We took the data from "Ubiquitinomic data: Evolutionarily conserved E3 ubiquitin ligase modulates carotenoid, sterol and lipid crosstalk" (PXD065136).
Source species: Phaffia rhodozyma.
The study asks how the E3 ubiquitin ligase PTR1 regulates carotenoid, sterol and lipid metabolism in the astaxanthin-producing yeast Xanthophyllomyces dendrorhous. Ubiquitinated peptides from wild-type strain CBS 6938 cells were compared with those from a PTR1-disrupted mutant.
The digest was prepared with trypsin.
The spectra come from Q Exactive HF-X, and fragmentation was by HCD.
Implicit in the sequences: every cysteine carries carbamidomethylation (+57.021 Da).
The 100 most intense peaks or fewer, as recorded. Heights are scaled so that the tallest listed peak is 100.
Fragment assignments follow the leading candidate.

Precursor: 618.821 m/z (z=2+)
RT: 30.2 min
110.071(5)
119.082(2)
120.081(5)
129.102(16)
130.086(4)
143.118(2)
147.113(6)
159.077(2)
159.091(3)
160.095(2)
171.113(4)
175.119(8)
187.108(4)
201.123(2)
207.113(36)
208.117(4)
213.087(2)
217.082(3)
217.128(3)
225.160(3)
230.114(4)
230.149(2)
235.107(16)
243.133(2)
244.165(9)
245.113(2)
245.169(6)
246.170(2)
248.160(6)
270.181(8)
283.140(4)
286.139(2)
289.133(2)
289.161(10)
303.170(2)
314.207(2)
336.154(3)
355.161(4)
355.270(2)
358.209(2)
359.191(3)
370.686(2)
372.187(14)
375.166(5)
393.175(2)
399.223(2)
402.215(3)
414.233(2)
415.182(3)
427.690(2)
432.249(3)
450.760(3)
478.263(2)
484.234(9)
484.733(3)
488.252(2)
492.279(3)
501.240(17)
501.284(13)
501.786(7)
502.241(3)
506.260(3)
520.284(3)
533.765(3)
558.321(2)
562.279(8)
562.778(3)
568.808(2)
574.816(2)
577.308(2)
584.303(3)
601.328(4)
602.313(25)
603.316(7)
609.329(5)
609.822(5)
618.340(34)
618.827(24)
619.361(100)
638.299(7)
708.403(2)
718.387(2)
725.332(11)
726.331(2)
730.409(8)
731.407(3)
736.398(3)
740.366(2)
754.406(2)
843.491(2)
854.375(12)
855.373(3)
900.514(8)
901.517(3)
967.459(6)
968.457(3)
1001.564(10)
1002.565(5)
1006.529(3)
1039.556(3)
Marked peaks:
- y1, 175.119
- y3, 289.161
- y5, 501.240
- y6, 638.299
- y7, 725.332
- y8, 854.375
- y8++, 427.690
- y9, 967.459
- y9++, 484.234
- y10++, 533.765
- y11++, 562.279
- b2, 171.113
- b3, 270.181
- b7, 736.398
- b7-H2O, 718.387
- a2, 143.118
- a7, 708.403
- internal GVLE, 399.223
- imm H, 110.071
- y9++ M+1, 484.733
- y5 M+1, 502.241
- y11++ M+1, 562.778
- y7 M+1, 726.331
- y8 M+1, 855.373
- y9 M+1, 968.457
Likeliest peptide: IGVLESHPDGGR
Probability correct: 99%
Share of listed intensity explained: 22%
Protein: 40s ribosomal protein s19 (A0A0F7SGS6)
Location: 108-119
Neutral mass: 1235.627 Da
Order not fixed by the main ion series: P8-D9